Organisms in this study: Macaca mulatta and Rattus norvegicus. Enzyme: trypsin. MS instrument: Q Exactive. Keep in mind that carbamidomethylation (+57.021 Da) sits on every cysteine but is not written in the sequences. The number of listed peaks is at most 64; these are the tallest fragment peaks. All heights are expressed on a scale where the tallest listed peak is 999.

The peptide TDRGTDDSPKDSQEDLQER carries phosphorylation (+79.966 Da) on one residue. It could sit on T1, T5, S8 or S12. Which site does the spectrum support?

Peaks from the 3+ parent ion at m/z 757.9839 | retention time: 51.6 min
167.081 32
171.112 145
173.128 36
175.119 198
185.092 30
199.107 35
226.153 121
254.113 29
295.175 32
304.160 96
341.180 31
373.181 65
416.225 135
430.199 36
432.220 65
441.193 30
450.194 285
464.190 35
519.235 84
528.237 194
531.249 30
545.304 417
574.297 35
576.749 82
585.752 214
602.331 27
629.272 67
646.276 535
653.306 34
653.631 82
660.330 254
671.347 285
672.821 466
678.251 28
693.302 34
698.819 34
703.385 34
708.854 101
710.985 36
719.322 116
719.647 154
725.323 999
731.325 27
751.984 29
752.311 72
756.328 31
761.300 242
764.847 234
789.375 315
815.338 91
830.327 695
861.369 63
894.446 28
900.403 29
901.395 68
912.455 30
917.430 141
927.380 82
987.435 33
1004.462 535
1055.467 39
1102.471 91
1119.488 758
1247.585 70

The ion evidence from b6 at 646.276, y12^2+ at 756.328 and b7 at 761.300 matches a modified S8 and not a modification on T5. The observation of y11^2+ at 672.821, y8 at 1004.462 and y9 at 1119.488 is consistent with S8 and inconsistent with S12. Ion(s) b3 at 373.181, b6 at 646.276 and b7 at 761.300: match for S8, no match for T1. site: S8 | peptide: TDRGTDDS[Phospho]PKDSQEDLQER.

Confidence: very strong, 99%
Identified fragments: y1 = 175.119, y2 = 304.160, y3 = 432.220, y4 = 545.304, y5 = 660.330, y6 = 789.375, y7 = 917.430, y8 = 1004.462, y9 = 1119.488, y10 = 1247.585, y11^2+ = 672.821, y12^2+ = 756.328, b3 = 373.181, b4 = 430.199, b5 = 531.249, b6 = 646.276, b7 = 761.300, b12^2+ = 678.251, y7-NH3 = 900.403, y8-NH3 = 987.435, y9-NH3 = 1102.471, y13-H3PO4^2+ = 764.847, y16-H3PO4^2+ = 901.395, b8-H3PO4 = 830.327, b9-H3PO4 = 927.380, b9-H3PO4^2+ = 464.190, b10-H3PO4 = 1055.467, b10-H3PO4^2+ = 528.237, b11-H3PO4^2+ = 585.752, b12-H3PO4^2+ = 629.272, b13-H3PO4^2+ = 693.302, b15-H3PO4^2+ = 815.338, prec-H3PO4^3+ = 725.323, prec-H2O^3+ = 751.984, prec-NH3^3+ = 752.311, internal PK = 226.153, internal PKD = 341.180